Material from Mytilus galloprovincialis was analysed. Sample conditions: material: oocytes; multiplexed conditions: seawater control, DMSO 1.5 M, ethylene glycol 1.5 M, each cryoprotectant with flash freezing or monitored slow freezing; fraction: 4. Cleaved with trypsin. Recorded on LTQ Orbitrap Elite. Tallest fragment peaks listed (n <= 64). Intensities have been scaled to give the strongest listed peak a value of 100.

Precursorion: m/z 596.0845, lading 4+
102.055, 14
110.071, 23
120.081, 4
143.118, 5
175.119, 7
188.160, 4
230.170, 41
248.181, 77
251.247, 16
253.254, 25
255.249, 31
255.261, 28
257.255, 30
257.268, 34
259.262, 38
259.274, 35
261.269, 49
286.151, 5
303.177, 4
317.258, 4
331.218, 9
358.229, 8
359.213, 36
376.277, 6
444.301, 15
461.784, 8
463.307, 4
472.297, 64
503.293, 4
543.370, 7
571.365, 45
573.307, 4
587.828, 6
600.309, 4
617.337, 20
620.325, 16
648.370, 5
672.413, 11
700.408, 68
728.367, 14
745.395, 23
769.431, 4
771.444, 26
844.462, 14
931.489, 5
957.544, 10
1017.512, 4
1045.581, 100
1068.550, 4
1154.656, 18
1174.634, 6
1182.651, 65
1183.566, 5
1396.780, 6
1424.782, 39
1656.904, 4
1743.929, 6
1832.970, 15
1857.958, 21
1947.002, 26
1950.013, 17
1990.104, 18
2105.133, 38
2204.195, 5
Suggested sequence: (tmt)-DLDK(tmt)DHLEIVQNTVQR
Confidence: near certain
Molecular formula: C97[13C]8H175N27[15N]2O33; Mass error: -1.1 ppm; Explained intensity: 25%; Cleavages seen: 10 of 15; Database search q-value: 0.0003; From protein: U2A'/phosphoprotein 32 family A C-terminal domain-containing protein (MGAL_10B067579, A0A8B6CT03); Location: 279-294; Neutral mass: 2380.309 Da; Residues whose order the peaks leave open: D1-D3, K4-H6, T13-V14
Annotation: imm. E = 102.055 | imm. H = 110.071 | y1 = 175.119 | tag ion = 230.170 | y2-17 = 286.151 | y2 = 303.177 | y4 = 503.293 | b3 = 573.307 | y5-17 = 600.309 | y5 = 617.337 | b7(2+) = 648.370 | y6-17 = 728.367 | y6 = 745.395 | b9(2+) = 769.431 | y7 = 844.462 | y8 = 957.544 | a6 = 1154.656 | b6 = 1182.651 | a8 = 1396.780 | b8 = 1424.782